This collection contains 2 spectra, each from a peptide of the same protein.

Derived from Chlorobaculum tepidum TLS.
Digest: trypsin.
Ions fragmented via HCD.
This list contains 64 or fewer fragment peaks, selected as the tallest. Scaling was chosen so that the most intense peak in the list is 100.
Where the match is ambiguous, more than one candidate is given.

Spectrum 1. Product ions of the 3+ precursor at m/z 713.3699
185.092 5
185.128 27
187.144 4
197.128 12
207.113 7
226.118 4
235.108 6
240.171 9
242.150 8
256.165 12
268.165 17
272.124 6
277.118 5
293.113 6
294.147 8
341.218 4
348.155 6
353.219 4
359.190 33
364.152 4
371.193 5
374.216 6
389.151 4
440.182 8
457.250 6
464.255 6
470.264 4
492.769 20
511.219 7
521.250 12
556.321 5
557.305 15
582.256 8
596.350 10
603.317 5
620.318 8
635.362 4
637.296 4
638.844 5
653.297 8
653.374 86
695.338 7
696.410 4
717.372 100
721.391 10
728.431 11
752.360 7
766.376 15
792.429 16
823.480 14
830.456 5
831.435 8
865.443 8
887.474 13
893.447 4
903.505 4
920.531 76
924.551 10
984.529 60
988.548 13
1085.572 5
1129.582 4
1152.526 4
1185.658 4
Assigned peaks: 374.216: y3, 521.250: y4, 620.318: y5, 717.372: y6, 359.190: y6^2+, 830.456: y7, 887.474: y8, 984.529: y9, 492.769: y9^2+, 1085.572: y10, 185.128: b2, 256.165: b3, 695.338: b6, 766.376: b7, 865.443: b8, 457.250: y4-64, 556.321: y5-64, 653.374: y6-64, 823.480: y8-64, 920.531: y9-64, 268.165: internal-PGL, 348.155: internal-EFA, 364.152: internal-AYE, 440.182: internal-YEF, 511.219: internal-AYEF
What it could be:
* LAAYEFAVSTTPGLPVM[Oxidation]QAR | 99%

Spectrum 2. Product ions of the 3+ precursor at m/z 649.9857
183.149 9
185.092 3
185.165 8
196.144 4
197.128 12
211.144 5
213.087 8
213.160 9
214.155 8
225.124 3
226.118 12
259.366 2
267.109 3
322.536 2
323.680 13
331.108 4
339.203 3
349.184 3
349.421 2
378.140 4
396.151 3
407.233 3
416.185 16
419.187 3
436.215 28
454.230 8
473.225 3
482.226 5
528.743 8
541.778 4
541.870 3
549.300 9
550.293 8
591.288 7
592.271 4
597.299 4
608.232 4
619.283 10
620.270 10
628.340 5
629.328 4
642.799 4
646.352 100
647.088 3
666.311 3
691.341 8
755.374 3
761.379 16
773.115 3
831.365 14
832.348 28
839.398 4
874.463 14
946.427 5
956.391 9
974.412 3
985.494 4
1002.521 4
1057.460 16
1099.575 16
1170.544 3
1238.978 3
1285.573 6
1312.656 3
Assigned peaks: 349.184: y3, 436.215: y4, 549.300: y5, 646.352: y6, 323.680: y6^2+, 761.379: y7, 874.463: y8, 1002.521: y9, 1099.575: y10, 550.293: y10^2+, 946.427: b8, 419.187: y4-17, 628.340: y6-18, 629.328: y6-17, 985.494: y9-17, 541.778: y10-17^2+, 225.124: b2-17, 482.226: b4-18, 619.283: b5-18, 620.270: b5-17, 831.365: b7-18, 832.348: b7-17, 416.185: b7-18^2+, 1057.460: b9-17, 528.743: b9-18^2+, 1170.544: b10-17, 1285.573: b11-17, 642.799: b11-18^2+, 214.155: a2, 183.149: internal-PI-28, 185.092: internal-PD-28, 211.144: internal-PI, 213.087: internal-PD, 226.118: internal-PQ, 267.109: internal-EH, 339.203: internal-PQL, 378.140: internal-EEH-18, 396.151: internal-EEH, 454.230: internal-DPQL, 666.311: internal-PDPQLD
What it could be:
* QLEEHPDPQLDPISSSR | 99%

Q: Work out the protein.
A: SPOR domain-containing protein (CT1496, Q8KCC6).

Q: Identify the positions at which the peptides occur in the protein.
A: QLEEHPDPQLDPISSSR (92-108), LAAYEFAVSTTPGLPVMQAR (109-128).

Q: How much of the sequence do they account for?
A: 37 out of 259 residues (14%).